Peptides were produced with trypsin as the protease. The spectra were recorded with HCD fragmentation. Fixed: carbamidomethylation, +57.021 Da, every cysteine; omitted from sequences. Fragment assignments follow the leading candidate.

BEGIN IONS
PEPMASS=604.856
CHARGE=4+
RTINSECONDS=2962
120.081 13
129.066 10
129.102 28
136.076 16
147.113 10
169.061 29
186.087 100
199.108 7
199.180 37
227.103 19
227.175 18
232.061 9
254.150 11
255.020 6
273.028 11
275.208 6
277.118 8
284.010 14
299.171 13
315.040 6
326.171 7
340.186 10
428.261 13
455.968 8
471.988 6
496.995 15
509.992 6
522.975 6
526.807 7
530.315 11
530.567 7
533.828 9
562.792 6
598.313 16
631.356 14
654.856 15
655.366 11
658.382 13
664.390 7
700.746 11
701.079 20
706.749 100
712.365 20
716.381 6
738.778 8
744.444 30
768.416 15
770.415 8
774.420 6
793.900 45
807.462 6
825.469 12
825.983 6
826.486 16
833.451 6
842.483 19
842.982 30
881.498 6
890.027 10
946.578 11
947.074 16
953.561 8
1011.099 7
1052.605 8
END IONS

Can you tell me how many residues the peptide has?
20 residues long.

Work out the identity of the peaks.
147.113 y(1) +K; 275.208 y(2) +K; 825.469 y(6); 953.561 y(7) +K; 533.828 y(8)²⁺ +L; 825.983 y(13)²⁺; 890.027 y(14)²⁺ +K; 946.578 y(15)²⁺ +I; 1011.099 y(16)²⁺ +E; 706.749 y(17)³⁺ +P; 530.315 y(17)⁴⁺; 744.444 y(18)³⁺ +I; 186.087 b(2) +GQ; 299.171 b(3) +I; 129.102 y(1)-H2O; 169.061 b(2)-NH3; 340.186 int IPE; 136.076 Y immonium; 530.567 y(17)⁴⁺ iso1; 947.074 y(15)²⁺ iso1

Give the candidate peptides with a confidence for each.
* GQIPEIKQTLEILKYMQKKK - secure